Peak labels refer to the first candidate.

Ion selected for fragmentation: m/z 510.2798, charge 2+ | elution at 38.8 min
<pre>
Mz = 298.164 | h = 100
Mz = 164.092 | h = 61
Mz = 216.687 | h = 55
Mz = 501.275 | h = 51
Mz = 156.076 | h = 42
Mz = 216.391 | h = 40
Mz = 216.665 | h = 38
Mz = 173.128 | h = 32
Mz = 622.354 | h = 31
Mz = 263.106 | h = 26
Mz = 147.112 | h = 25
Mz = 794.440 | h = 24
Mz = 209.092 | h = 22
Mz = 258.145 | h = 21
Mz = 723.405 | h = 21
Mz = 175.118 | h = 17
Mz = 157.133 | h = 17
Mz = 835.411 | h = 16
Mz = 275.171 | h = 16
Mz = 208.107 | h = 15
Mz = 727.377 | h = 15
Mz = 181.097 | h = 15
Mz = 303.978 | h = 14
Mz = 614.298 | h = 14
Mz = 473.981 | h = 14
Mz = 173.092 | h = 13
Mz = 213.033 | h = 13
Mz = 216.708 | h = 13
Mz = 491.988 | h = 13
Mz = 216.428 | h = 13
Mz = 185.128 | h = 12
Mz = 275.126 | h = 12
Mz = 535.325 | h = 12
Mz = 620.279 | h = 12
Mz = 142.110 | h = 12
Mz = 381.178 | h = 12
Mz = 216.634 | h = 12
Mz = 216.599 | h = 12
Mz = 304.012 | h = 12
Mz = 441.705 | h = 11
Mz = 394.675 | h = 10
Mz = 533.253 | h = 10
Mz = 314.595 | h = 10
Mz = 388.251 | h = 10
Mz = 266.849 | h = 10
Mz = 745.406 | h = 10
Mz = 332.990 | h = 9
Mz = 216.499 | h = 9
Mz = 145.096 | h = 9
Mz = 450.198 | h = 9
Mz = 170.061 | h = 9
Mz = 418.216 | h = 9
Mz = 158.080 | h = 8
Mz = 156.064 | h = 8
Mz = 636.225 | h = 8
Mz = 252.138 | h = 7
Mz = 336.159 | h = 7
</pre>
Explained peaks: 501.275 p-H2O++, 622.354 y5, 147.112 y1, 794.440 y7, 209.092 b2-NH3, 258.145 y2-NH3, 723.405 y6, 275.171 y2, 208.107 b2-H2O, 727.377 b7-H2O, 614.298 b6-H2O, 535.325 y4, 381.178 b4-NH3, 388.251 y3
Putative peptide: QPATSFLQK
Probability correct: 99%
Modified residues: none | Monoisotopic mass: 1018.5447 Da | Precursor error: +0.3 ppm | Cleavages seen: 7 of 8 | Measured neutral mass: 1018.545 Da | Order not shown by the fragments: Q1-P2

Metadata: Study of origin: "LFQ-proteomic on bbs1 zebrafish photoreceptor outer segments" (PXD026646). Source species: Danio rerio. Sample details: material: photoreceptor outer segments (retina); genotype: bbs1 knockout; time: adult, 5 months; extract: sucrose gradient enriched outer segments. Digestion of the proteins employed trypsin. Note that the data were acquired on Q Exactive HF with HCD fragmentation.